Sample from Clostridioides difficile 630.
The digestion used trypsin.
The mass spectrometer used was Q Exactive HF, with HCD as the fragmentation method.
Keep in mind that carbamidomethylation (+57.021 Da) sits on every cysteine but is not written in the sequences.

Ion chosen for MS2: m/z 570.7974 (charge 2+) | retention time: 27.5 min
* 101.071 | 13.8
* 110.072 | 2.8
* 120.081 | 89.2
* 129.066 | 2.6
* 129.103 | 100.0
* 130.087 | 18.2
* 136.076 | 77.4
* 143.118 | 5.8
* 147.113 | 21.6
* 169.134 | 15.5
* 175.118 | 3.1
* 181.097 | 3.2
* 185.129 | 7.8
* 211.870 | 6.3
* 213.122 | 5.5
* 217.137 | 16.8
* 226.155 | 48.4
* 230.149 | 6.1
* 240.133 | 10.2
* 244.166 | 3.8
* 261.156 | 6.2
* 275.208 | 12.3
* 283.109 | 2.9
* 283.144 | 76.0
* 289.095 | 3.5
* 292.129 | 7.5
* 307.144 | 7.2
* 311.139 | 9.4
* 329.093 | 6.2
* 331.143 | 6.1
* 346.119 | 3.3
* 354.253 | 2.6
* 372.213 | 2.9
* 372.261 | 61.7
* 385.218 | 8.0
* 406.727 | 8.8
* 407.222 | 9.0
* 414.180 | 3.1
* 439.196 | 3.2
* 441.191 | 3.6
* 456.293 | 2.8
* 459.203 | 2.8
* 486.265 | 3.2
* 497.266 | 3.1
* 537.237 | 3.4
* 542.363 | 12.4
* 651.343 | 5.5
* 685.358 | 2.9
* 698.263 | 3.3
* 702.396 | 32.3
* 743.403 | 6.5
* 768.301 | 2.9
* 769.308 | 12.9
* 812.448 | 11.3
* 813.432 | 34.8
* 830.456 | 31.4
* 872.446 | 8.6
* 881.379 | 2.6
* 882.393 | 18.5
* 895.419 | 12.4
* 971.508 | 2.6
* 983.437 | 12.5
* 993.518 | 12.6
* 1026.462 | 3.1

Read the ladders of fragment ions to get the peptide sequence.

A precursor at m/z 570.7974 with charge 2+ means a neutral mass of 1139.580 Da.

y ladder, read from the C-terminal end, beginning with water plus a proton (19.018):
y1 147.113: +128.095 = K
y2 275.208: +128.095 = K
y3 372.261: +97.053 = P
y5 542.363: +170.102 = a gap consistent with A + V, or G + L/I
y6 702.396: +160.033 = C(+57.02)
y7 830.456: +128.060 = Q
y8 993.518: +163.062 = Y
Last y ion to MH+: 147.07 = F

The b series is read from the N-terminus and starts from a proton (1.007):
b2 311.139: +310.132 = a gap consistent with F + Y
b3 439.196: +128.057 = Q

What the steps support is FYQC{170.102}PKK; they leave the rest open.

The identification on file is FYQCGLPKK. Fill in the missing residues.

170.102 Da is GL, whose residues add up to 170.106.
Total: 1139.580 Da calculated, 1139.580 Da from the precursor.

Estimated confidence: almost certain, 99%
Assignments:
101.071 → imm. Q
120.081 → imm. F
129.103 → y1-H2O
130.087 → y1-NH3
136.076 → imm. Y
147.113 → y1
226.155 → int. PK
275.208 → y2
283.144 → a2
289.095 → int. QC
292.129 → int. YQ
311.139 → b2
331.143 → int. CGL
346.119 → int. QCG
354.253 → y3-H2O
372.261 → y3
407.222 → y7-NH3++
439.196 → b3
459.203 → int. QCGL
497.266 → y8++
542.363 → y5
702.396 → y6
813.432 → y7-NH3
830.456 → y7
993.518 → y8